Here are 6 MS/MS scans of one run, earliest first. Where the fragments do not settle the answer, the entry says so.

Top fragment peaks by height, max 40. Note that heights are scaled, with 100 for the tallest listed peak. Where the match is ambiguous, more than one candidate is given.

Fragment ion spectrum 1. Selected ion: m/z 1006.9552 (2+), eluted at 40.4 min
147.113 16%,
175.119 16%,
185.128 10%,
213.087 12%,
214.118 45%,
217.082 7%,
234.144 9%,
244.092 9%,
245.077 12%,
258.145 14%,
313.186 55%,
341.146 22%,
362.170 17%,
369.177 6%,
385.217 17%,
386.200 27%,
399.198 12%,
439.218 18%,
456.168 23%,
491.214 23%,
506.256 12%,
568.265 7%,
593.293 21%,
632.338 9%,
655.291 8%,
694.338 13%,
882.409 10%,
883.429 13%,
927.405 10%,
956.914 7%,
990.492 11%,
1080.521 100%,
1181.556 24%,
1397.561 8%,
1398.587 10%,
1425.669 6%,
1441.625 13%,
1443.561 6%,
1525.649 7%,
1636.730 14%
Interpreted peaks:
ion	m/z
y1	147.113
y2	234.144
y5	506.256
y6	593.293
y7	694.338
y9	882.409
y11	1080.521
y12	1181.556
y16	1636.730
b2	214.118
internal PDQ	341.146
internal PDQD	456.168
Plausible peptides:
- VNYPDQDTPTSTTSGSQSK, probability 0.99
Chemical formula: C82H129N23O36
Matched intensity: 45%
Protein match: dolichyl-diphosphooligosaccharide--protein glycotransferase (G4LZ93)
Order not fixed by the main ion series: V1-N2, P4-D7, P9-T10, S11-T12, G15-Q17

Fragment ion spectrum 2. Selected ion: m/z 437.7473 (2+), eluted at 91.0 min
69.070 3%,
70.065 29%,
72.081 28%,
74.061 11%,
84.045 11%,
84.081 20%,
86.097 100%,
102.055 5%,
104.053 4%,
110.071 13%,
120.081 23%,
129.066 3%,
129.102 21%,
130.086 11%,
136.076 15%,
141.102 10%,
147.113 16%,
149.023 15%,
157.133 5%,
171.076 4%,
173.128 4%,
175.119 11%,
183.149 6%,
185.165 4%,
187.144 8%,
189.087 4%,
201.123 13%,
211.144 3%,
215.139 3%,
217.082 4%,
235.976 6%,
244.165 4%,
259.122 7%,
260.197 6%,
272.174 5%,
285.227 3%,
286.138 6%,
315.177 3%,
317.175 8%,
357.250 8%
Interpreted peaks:
ion	m/z
y1	147.113
y2	260.197
b2	217.082
y1-H2O	129.102
y1-NH3	130.086
a1	74.061
a2	189.087
internal DIG	286.138
imm. K-NH3	84.081
imm. L/I	86.097
Plausible peptides:
- TDIGDLLK, probability 0.55
- SESPTLLK, probability 0.05

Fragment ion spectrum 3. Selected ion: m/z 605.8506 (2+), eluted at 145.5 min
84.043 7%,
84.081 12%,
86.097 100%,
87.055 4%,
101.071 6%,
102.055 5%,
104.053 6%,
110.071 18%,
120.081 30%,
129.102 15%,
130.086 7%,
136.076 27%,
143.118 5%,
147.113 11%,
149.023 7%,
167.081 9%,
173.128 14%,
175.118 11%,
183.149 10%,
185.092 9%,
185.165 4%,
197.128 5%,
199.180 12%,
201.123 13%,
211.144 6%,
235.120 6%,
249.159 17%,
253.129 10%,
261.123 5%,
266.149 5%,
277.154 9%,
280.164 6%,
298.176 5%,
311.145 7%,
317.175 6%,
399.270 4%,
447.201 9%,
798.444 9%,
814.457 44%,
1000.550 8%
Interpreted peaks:
ion	m/z
y1	175.118
y7	814.457
y9	1000.550
b2	211.144
b3	298.176
b3-H2O	280.164
a2	183.149
internal PS-H2O	167.081
internal PS	185.092
internal VP	197.128
imm. L/I	86.097
imm. N	87.055
imm. F	120.081
Plausible peptides:
- IPSVPIANPFR, probability 0.90
Chemical formula: C57H91N15O14
Matched intensity: 49%
Order not fixed by the main ion series: I1-P2, P5-F10

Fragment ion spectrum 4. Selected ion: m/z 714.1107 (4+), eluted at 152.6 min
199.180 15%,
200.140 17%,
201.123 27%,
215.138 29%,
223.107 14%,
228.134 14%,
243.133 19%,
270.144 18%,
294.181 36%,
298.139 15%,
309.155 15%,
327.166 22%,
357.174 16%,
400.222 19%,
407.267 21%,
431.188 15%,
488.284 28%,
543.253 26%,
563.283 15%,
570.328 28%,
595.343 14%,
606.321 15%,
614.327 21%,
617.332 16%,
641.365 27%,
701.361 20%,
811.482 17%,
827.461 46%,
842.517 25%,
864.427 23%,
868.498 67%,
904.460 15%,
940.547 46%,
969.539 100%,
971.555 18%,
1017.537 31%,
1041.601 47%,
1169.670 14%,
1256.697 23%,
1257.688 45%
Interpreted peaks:
ion	m/z
y4	488.284
y5	617.332
y7	827.461
y8	940.547
y9	1041.601
b2	200.140
b5	614.327
b6	701.361
b7	864.427
y3-NH3	400.222
internal PEA	298.139
Plausible peptides:
- KAWDISYNTFAYTNHTILPEALER, probability 0.90
Chemical formula: C131H193N33O39
Matched intensity: 29%
Protein match: Alpha-1,4 glucan phosphorylase (A0A3Q0KNL7)
Order not fixed by the main ion series: K1-A2, W3-I5, N8-H15, L18-P19, A21-R24

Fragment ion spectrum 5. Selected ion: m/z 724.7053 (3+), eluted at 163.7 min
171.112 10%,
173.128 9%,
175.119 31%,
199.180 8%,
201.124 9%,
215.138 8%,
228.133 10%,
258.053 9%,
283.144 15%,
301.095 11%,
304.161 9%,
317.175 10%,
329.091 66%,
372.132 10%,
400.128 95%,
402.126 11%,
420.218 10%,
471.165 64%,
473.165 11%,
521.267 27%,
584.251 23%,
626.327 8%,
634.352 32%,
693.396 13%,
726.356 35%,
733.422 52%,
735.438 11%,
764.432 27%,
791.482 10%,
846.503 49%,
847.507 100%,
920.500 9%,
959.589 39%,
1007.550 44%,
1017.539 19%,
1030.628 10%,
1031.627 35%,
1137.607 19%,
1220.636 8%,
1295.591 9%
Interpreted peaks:
ion	m/z
y1	175.119
y2	304.161
y5	693.396
y6	764.432
b12	1295.591
Plausible peptides:
- SREQFSTSISDGIAYIIER, probability 0.90
Chemical formula: C94H150N26O33
Matched intensity: 9%
Order not fixed by the main ion series: S1-G12, Y15-I17

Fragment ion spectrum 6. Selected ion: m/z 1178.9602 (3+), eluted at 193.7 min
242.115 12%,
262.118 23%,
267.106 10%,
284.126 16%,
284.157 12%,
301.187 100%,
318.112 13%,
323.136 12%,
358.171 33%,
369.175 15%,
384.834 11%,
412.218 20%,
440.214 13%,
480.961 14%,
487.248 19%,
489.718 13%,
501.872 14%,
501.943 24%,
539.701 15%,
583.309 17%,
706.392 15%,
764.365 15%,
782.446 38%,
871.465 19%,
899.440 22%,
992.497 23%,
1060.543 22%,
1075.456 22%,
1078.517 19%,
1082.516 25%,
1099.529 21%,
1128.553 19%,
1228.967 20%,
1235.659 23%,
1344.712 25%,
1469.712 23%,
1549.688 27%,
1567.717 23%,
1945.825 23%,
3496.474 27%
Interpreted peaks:
ion	m/z
y3	301.187
y5	487.248
y8	782.446
y13	1344.712
b3	358.171
y3-NH3	284.157
y4-H2O	412.218
internal GEP	284.126
internal DPLN	440.214
Plausible peptides:
- NKDPLNDSVVALLGDSKDPLVSNLFTPVVGEPGK, probability 0.60

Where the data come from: The sample was sourced from Schistosoma mansoni. Conditions of this sample: material: male posterior third (back end); time: adult, 45 days after mouse infection; sex: male. The proteins had been digested by trypsin.